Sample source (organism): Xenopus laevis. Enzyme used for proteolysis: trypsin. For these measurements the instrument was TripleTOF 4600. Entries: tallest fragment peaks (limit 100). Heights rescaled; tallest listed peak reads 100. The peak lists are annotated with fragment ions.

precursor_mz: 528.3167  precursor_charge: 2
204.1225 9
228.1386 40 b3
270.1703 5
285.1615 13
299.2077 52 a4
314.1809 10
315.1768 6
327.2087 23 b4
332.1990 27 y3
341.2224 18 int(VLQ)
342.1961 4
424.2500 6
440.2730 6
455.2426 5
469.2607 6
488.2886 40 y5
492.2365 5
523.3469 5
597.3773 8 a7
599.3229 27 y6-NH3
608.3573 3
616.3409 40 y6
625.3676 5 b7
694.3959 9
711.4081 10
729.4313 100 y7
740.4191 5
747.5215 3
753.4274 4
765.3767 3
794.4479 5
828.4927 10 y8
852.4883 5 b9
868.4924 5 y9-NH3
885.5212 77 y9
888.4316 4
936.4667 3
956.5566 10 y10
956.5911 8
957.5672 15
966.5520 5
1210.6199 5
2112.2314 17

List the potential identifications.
{"VAGVLQGVQGK": "99%"}

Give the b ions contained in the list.
b3, b4, b7 and b9.